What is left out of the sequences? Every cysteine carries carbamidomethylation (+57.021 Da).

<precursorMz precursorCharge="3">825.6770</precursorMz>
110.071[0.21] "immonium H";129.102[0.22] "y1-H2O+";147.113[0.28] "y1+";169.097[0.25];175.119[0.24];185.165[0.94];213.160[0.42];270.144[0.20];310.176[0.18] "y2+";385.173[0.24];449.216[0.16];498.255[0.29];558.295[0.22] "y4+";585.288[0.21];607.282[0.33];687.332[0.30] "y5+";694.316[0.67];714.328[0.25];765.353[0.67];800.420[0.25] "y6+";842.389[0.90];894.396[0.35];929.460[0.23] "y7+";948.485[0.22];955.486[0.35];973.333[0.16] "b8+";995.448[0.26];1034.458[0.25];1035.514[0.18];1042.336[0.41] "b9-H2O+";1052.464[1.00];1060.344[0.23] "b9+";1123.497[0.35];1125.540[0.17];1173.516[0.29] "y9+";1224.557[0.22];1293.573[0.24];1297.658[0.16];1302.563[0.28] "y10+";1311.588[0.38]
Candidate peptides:
1) ECDHSQTDSLEDEEIETFYK [0.99]
PTMs: only the fixed ones
Molecular formula: C103H151N25O44S
Theoretical neutral mass: 2474.0067 Da
Backbone bonds with an ion: 10 of 19
Protein match: 1-phosphatidylinositol 4,5-bisphosphate phosphodiesterase delta-1 (PLCD1, P10895)
Protein positions: 187-206
Residues the ladder does not order: E1-D8, D12-E13, T17-F18

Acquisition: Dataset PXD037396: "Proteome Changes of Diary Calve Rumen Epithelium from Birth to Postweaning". The sample is from Bos taurus. Sample details: strain: Holstein; material: rumen epithelium. Digestion enzyme: trypsin. The instrument in this experiment was Q Exactive HF; ions were fragmented by HCD.